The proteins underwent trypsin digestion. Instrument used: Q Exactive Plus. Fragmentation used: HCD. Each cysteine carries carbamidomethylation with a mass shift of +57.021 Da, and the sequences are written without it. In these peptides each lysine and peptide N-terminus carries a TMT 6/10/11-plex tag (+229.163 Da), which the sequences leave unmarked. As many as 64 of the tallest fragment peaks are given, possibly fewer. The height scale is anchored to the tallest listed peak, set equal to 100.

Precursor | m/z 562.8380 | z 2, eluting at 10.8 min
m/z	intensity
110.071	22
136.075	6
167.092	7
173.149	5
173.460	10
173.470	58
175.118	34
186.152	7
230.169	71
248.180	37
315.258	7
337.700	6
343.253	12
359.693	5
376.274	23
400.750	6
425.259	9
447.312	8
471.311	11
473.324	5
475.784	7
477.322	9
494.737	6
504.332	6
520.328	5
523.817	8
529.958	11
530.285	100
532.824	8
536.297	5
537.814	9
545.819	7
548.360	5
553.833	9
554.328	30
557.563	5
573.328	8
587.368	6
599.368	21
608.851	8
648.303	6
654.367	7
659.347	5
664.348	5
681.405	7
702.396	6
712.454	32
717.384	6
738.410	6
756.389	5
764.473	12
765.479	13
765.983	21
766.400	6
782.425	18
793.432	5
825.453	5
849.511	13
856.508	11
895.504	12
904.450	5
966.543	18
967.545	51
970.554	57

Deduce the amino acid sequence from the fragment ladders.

The 2+ precursor ion, m/z 562.8380, has neutral mass 1123.661 Da.

For the y series, read from the C-terminus and start from water plus a proton (19.018):
y1 175.118: +156.100 = R
y(n) 654.367: +479.249 = an open gap
y(n) 782.425: +128.058 = Q
From the last y ion up to MH+: 342.24 = L/I with the terminal +229.16

b ions in order from the N-terminus, measured from a proton (1.007):
b1 343.253: +342.246 = L/I with the terminal +229.16
b2 471.311: +128.058 = Q
b3 599.368: +128.057 = Q
b4 712.454: +113.086 = L/I
b5 849.511: +137.057 = H
What is left from the last b ion to MH+ less water: 257.15 = tentatively R + T, order unknown

Across the two ladders, b 849.511 to the complement of y 175.118: 101.05 = T

Match = LQQLHTR, mass (calc.) = 1123.666 Da. These steps cannot tell L from I.

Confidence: 99%
Peak identities: 110.071 (H immonium); 175.118 (y1); 230.169 (cleaved tag); 315.258 (a1); 343.253 (b1); 425.259 (b5++); 471.311 (b2); 475.784 (b6++); 553.833 (parent-H2O++); 554.328 (parent-NH3++); 599.368 (b3); 654.367 (y5); 712.454 (b4); 782.425 (y6); 849.511 (b5)